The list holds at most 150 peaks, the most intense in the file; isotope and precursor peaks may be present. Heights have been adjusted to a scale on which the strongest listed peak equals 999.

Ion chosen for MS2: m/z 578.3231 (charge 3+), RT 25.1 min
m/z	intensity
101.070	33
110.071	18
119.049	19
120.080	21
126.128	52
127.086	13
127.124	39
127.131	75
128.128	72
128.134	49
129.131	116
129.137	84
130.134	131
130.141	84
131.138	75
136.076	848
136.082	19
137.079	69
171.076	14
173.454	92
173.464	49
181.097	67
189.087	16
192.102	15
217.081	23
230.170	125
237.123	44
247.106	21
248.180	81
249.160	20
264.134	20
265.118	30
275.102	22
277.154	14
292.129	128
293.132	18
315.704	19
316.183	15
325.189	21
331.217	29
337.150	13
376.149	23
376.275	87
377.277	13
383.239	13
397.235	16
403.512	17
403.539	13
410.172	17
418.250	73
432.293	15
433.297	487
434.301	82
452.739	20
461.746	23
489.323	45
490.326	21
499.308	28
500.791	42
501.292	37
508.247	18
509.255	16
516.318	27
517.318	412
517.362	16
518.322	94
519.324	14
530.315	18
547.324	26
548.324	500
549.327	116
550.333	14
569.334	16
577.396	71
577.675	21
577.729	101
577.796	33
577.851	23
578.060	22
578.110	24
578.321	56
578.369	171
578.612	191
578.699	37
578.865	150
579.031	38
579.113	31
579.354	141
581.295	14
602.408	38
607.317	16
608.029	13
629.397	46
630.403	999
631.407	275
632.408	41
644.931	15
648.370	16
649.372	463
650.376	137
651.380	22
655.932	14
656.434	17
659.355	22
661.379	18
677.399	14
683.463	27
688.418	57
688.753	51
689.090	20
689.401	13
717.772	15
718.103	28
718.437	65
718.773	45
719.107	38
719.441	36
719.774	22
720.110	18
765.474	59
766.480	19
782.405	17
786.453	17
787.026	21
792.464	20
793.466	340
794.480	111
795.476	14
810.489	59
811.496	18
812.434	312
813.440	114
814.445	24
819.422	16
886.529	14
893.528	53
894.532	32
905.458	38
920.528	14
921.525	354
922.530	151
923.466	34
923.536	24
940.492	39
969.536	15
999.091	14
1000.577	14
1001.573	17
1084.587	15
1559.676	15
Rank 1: [TMT6plex]-TSVLYQYTDGK[TMT6plex]
Confidence: secure, 99%
Modified residues: a TMT 6/10/11-plex tag on the N-terminus and a TMT 6/10/11-plex tag on K11; Theoretical neutral mass: 1731.9449 Da; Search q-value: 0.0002; Organism: Homo sapiens; Observed mass: 1731.947 Da; Stretches of unproven order: none
Explained peaks:
| m/z | ion |
|---|---|
| 101.070 | imm. Q |
| 126.128 | reporter |
| 127.124 | reporter |
| 127.131 | reporter |
| 128.128 | reporter |
| 128.134 | reporter |
| 129.131 | reporter |
| 129.137 | reporter |
| 130.134 | reporter |
| 130.141 | reporter |
| 131.138 | reporter |
| 136.076 | imm. Y |
| 137.079 | imm. Y isotope |
| 189.087 | int(TD-CO) |
| 217.081 | int(TD) |
| 230.170 | whole tag |
| 237.123 | int(YT-CO) |
| 247.106 | int(YT-H2O) |
| 249.160 | int(LY-CO) |
| 264.134 | int(YQ-CO) |
| 265.118 | int(YT) |
| 277.154 | int(LY) |
| 292.129 | int(YQ) |
| 293.132 | int(YQ) isotope |
| 316.183 | y4-H2O++ |
| 325.189 | y4++ |
| 331.217 | b1+ |
| 376.275 | y1+ |
| 377.277 | y1+ isotope |
| 418.250 | b2+ |
| 433.297 | y2+ |
| 434.301 | y2+ isotope |
| 461.746 | y6-H2O++ |
| 489.323 | a3+ |
| 490.326 | a3+ isotope |
| 499.308 | b3-H2O+ |
| 517.318 | b3+ |
| 518.322 | b3+ isotope |
| 519.324 | b3+ 2nd isotope |
| 530.315 | y3-H2O+ |
| 548.324 | y3+ |
| 549.327 | y3+ isotope |
| 550.333 | y3+ 2nd isotope |
| 578.321 | p+++ |
| 602.408 | a4+ |
| 630.403 | b4+ |
| 631.407 | b4+ isotope |
| 632.408 | b4+ 2nd isotope |
| 649.372 | y4+ |
| 650.376 | y4+ isotope |
| 651.380 | y4+ 2nd isotope |
| 765.474 | a5+ |
| 766.480 | a5+ isotope |
| 793.466 | b5+ |
| 812.434 | y5+ |
| 813.440 | y5+ isotope |
| 814.445 | y5+ 2nd isotope |
| 893.528 | a6+ |
| 894.532 | a6+ isotope |
| 921.525 | b6+ |
| 922.530 | b6+ isotope |
| 923.466 | y6-NH3+ |
| 923.536 | b6+ 2nd isotope |
| 940.492 | y6+ |
| 1084.587 | b7+ |

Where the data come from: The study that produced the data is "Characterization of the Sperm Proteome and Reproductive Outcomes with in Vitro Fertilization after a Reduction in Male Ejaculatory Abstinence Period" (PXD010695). Material from Homo sapiens was analysed. Sample conditions: material: sperm from semen; clinical group: normal. The digest was prepared with trypsin. Setup: Orbitrap Fusion, HCD.